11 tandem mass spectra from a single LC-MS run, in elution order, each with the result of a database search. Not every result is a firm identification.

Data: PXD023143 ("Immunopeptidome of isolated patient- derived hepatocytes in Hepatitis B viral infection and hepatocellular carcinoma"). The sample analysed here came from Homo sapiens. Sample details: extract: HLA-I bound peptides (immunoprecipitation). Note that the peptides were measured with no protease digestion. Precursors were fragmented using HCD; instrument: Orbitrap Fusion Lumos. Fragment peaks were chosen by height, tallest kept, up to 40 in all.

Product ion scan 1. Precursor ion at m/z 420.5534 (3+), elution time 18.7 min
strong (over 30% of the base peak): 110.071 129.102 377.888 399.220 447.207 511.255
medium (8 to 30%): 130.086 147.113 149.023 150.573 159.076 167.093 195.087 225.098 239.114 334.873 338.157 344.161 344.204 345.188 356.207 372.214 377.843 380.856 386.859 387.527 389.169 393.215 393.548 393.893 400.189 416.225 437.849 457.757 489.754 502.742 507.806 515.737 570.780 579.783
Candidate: unassigned
Precursor neutral mass: 1258.638 Da

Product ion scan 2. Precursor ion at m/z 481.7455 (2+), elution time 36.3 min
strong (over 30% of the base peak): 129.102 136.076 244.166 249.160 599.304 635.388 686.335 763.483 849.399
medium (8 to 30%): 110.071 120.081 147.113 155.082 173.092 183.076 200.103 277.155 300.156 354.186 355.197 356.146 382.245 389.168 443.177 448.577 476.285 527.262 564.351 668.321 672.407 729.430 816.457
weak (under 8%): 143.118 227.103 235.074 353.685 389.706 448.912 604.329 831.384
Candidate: LYSPEEPK
Confidence: 0.95
Also possible: none in contention
Chemical formula: C44H67N9O15; Mass error: +0.8 ppm; Cleavages seen: 5 of 7; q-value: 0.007; Precursor neutral mass: 961.476 Da
Fragment assignments: {"686.335": "y6", "249.160": "a2", "129.102": "y1-H2O", "136.076": "immonium Y", "599.304": "y5", "244.166": "y2", "849.399": "y7", "277.155": "b2", "443.177": "internal-SPEE", "355.197": "y3-H2O", "147.113": "y1", "300.156": "y5++", "356.146": "internal-PEE", "668.321": "y6-H2O", "831.384": "y7-H2O", "227.103": "internal-PE"}

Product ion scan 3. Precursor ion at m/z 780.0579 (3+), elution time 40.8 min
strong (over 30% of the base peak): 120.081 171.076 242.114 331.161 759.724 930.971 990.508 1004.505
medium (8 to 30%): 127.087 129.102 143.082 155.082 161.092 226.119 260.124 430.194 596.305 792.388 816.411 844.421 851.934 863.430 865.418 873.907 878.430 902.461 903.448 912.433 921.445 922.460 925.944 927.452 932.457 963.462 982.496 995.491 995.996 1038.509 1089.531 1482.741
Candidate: unidentified
Precursor neutral mass: 2337.152 Da

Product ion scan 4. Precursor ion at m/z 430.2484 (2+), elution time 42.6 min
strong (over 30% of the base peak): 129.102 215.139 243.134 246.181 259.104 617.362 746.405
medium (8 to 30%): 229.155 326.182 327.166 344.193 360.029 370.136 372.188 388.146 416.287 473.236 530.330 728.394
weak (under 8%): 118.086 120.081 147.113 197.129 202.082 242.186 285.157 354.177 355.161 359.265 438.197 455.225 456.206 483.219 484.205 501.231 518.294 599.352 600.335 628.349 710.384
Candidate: LESNGIKV
Confidence: 0.99
Also possible: none in contention
Chemical formula: C37H66N10O13; Mass error: +1.4 ppm; Cleavages seen: 7 of 7; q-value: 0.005; Precursor neutral mass: 858.482 Da
Fragment assignments: {"215.139": "a2", "617.362": "y6", "246.181": "y2", "746.405": "y7", "243.134": "b2", "259.104": "internal-SNG", "728.394": "y7-H2O", "372.188": "internal-SNGI", "416.287": "y4", "388.146": "internal-ESNG", "473.236": "a5", "229.155": "y2-NH3", "530.330": "y5", "599.352": "y6-H2O", "501.231": "b5", "202.082": "internal-SN", "359.265": "y3", "600.335": "y6-NH3", "484.205": "b5-NH3", "483.219": "b5-H2O", "285.157": "internal-NGI", "242.186": "internal-IK", "118.086": "y1"}

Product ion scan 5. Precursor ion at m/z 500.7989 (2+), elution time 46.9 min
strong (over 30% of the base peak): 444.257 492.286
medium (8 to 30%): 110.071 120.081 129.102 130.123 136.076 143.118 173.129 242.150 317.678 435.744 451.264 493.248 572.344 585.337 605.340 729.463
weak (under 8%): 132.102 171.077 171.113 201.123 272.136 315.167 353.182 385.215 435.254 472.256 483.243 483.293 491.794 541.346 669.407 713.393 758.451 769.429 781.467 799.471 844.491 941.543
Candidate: RDLIARGSL
Confidence: 0.70
Also possible: none in contention
Precursor neutral mass: 999.583 Da
Fragment assignments: {"492.286": "p-NH3++", "729.463": "y7", "201.123": "y2-H2O", "491.794": "p-H2O++", "272.136": "b2", "844.491": "y8", "435.254": "b8++", "132.102": "y1", "385.215": "b3"}

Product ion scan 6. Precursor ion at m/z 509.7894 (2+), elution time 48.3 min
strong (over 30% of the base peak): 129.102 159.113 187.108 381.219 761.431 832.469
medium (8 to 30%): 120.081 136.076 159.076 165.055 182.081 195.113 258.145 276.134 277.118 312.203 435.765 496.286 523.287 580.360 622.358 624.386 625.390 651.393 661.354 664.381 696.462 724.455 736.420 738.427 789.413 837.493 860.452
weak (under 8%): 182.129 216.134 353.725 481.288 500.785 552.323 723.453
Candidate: SVAPNRIVY
Confidence: 0.95
Also possible: none in contention
Chemical formula: C46H75N13O13; Mass error: +3.4 ppm; Cleavages seen: 5 of 8; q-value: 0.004; Precursor neutral mass: 1017.564 Da
Fragment assignments: {"761.431": "y6", "832.469": "y7", "159.113": "a2", "187.108": "b2", "381.219": "y6++", "182.081": "y1", "136.076": "immonium Y", "837.493": "b8", "664.381": "y5", "258.145": "b3", "738.427": "b7", "580.360": "internal-PNRIV", "500.785": "p-H2O++", "481.288": "internal-PNRI"}

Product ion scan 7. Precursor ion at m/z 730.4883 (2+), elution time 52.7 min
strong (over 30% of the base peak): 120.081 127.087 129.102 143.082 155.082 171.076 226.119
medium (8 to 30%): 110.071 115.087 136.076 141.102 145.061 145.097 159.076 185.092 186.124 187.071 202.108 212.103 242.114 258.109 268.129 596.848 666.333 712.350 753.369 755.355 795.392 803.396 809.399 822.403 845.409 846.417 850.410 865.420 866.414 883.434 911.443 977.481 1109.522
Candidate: unidentified
Precursor neutral mass: 1458.962 Da

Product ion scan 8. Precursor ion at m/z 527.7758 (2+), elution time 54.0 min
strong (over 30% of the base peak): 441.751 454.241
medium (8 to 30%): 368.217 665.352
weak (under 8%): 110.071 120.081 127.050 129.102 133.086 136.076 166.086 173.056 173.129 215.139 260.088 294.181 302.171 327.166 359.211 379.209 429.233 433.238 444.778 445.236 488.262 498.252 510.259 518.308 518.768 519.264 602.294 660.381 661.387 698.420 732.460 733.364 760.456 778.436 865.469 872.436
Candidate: GDSIRFGRF
Confidence: 0.90
Also possible: none in contention
Chemical formula: C47H71N15O13; Mass error: +1.4 ppm; Cleavages seen: 5 of 8; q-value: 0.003; Precursor neutral mass: 1053.537 Da
Fragment assignments: {"441.751": "y7++", "665.352": "y5-NH3", "445.236": "b8++", "519.264": "p-NH3++", "120.081": "immonium F", "865.469": "y7-NH3", "166.086": "y1", "778.436": "y6-NH3", "379.209": "y3", "872.436": "b8-NH3", "260.088": "b3", "173.056": "b2", "518.768": "p-H2O++", "433.238": "y7-NH3++", "733.364": "b7"}

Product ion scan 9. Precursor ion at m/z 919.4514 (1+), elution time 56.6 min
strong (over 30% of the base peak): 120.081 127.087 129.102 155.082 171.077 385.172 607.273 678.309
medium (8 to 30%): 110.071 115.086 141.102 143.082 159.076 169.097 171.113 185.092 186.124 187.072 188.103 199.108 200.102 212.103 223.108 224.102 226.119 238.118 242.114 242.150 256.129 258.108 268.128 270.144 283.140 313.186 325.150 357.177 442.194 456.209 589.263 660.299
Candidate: IQAPTGEGF
Confidence: 0.80
Also possible: none in contention
Precursor neutral mass: 918.444 Da
Fragment assignments: {"607.273": "y6", "678.309": "y7", "385.172": "internal-PTGE", "120.081": "immonium F", "242.150": "b2", "589.263": "y6-H2O", "313.186": "b3", "238.118": "internal-PTG-H2O", "270.144": "internal-APT", "442.194": "internal-PTGEG", "223.108": "y2", "256.129": "internal-PTG", "660.299": "y7-H2O"}

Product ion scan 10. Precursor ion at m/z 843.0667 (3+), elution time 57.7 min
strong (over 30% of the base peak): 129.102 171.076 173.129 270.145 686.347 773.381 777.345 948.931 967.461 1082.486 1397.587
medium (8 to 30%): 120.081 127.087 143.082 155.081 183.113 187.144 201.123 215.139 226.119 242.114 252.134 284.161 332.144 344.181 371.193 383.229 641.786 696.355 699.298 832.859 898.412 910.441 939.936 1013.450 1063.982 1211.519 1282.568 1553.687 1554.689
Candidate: none found
Precursor neutral mass: 2526.178 Da

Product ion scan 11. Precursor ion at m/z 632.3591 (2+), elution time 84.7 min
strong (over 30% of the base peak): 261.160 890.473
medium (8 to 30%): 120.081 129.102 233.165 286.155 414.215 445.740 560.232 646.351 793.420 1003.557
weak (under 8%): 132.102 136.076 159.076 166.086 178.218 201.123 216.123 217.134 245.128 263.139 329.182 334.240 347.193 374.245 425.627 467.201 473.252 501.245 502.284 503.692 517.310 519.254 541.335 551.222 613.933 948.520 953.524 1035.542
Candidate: FLIPFETRQL
Confidence: 0.98
Also possible: none in contention
Chemical formula: C61H94N14O15; Mass error: +1.1 ppm; Cleavages seen: 6 of 9; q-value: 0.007; Precursor neutral mass: 1262.704 Da
Fragment assignments: {"890.473": "y7", "261.160": "b2", "233.165": "a2", "445.740": "y7++", "120.081": "immonium F", "793.420": "y6", "646.351": "y5", "1003.557": "y8", "517.310": "y4", "132.102": "y1", "502.284": "y8++", "217.134": "internal-PF-CO", "374.245": "b3", "245.128": "internal-PF"}